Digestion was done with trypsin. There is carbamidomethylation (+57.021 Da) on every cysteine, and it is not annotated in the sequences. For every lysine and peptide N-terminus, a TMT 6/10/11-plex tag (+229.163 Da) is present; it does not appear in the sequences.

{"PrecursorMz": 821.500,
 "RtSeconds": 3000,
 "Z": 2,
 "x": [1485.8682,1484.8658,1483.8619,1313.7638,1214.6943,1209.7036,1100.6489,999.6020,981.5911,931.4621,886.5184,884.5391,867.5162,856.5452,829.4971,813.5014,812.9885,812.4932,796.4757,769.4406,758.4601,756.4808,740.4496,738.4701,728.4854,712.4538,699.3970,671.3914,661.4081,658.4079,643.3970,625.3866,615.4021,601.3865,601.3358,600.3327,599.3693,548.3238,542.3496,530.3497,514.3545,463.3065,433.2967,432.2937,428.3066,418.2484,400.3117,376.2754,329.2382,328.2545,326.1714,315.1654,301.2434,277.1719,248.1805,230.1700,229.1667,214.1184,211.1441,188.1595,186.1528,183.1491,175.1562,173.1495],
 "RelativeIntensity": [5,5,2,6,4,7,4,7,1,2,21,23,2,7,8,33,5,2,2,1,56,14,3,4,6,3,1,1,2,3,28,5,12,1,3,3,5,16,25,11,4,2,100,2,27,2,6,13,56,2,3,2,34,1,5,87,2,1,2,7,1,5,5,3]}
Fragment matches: 183.1491 int. PI-CO, 211.1441 int. PI, 214.1184 int. VN, 230.1700 whole tag, 301.2434 a1, 315.1654 int. VNT, 326.1714 int. PID, 329.2382 b1, 376.2754 y1, 400.3117 a2, 428.3066 b2, 433.2967 y2, 514.3545 a3, 542.3496 b3, 548.3238 y3, 615.4021 a4, 625.3866 b4-H2O, 643.3970 b4, 661.4081 y4, 728.4854 a5, 738.4701 b5-H2O, 740.4496 y5-H2O, 756.4808 b5, 758.4601 y5, 796.4757 b6-NH3, 812.4932 precursor-H2O++, 812.9885 precursor-NH3++, 813.5014 b6, 829.4971 y6, 856.5452 a7, 867.5162 b7-NH3, 884.5391 b7, 886.5184 y7, 981.5911 b8, 999.6020 y8, 1100.6489 y9, 1209.7036 b10, 1214.6943 y10, 1313.7638 y11
Candidate: VVNTLGAPIDGK
Reliability: 0.99
Chemical formula: C68[13C]8H130N16[15N]2O21
Calculated mass: 1640.9867 Da
Matched intensity: 89%
Backbone bonds with an ion: 11 of 11
Neutral mass: 1640.985 Da